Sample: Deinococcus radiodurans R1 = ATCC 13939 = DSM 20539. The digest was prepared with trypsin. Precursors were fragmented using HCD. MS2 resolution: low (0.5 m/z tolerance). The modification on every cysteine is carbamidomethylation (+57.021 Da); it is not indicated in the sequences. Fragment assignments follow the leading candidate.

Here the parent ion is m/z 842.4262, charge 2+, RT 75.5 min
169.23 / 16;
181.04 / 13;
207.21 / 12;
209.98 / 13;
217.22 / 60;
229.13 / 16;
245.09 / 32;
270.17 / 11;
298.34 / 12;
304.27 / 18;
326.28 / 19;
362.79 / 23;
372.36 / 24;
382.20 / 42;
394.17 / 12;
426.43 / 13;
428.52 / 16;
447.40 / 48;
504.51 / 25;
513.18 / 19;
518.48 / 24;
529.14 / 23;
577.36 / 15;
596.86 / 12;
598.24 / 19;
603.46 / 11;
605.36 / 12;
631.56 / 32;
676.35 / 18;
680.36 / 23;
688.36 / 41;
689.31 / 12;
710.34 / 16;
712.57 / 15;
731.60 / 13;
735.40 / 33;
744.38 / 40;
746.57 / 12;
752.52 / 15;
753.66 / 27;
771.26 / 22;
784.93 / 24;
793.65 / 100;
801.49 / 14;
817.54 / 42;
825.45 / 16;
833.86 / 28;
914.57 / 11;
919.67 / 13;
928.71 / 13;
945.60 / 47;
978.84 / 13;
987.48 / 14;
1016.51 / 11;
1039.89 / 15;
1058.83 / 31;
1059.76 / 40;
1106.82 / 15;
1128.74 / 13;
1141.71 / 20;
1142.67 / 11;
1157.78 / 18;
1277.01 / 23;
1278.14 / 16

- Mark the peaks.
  {"447.40": "y4", "518.48": "y5 +A", "631.56": "y6 +L", "688.36": "y7 +G", "817.54": "y8 +E", "945.60": "y9 +Q", "1058.83": "y10 +L", "603.46": "y11^2 +M[+15.9949]", "1277.01": "y12 +A", "245.09": "b2 +IM", "217.22": "a2", "833.86": "precursor-H2O^2", "689.31": "y7 isotope", "1278.14": "y12 isotope"}

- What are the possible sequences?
  IMYAM[+15.9949]LQEGLASNVK
ID confidence: 99%
Runners-up: none

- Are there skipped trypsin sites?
  There are none.